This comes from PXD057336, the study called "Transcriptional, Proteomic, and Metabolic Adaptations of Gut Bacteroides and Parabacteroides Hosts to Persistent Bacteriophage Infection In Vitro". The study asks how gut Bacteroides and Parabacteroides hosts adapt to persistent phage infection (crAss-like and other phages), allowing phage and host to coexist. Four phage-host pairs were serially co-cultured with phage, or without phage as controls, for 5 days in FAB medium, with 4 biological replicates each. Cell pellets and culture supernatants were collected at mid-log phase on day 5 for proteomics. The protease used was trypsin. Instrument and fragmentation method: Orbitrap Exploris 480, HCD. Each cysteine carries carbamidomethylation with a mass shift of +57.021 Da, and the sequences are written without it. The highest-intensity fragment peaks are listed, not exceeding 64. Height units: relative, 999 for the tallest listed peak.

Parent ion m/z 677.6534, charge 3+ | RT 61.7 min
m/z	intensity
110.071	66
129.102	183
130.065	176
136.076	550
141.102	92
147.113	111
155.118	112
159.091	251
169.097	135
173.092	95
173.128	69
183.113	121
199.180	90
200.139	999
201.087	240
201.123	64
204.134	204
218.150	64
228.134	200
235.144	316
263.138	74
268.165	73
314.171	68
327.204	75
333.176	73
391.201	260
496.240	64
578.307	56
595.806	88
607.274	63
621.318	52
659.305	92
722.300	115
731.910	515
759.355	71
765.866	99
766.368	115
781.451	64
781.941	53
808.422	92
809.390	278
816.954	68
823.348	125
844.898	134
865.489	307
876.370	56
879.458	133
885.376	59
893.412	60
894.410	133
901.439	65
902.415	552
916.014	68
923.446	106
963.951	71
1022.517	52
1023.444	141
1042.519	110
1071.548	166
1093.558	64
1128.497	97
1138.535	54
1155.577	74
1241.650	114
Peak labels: 147.113 = y1 +K | 204.134 = y2 +G | 333.176 = y3 +E | 496.240 = y4 +Y | 659.305 = y5 +Y | 901.439 = y7 +NK | 1071.548 = y9 +GL | 1241.650 = y11 +GL | 765.866 = y13(2+) +CE | 809.390 = y14(2+) +S | 844.898 = y15(2+) +A | 902.415 = y16(2+) +D | 228.134 = b2 +NI | 129.102 = y1-H2O | 893.412 = y16-H2O(2+) | 759.355 = b14-H2O(2+) | 200.139 = a2 | 136.076 = imm. Y | 766.368 = y13(2+) M+1
Putative IDs:
1) NIDASCEGLGLNKYYEGK (99%)
Mods: only the fixed ones
Molecular formula: C87H135N23O31S
Precursor error: -1.5 ppm
Bond coverage: 12 of 17
Likely interfering peptide: YVETHYTEWTDTDPM[+15.9949]K, charge 3, m/z 677.96; its peaks: 263.138 = b2 | 391.201 = y3 | 607.274 = y5 | 722.300 = y6 | 823.348 = y7 | 1023.444 = b8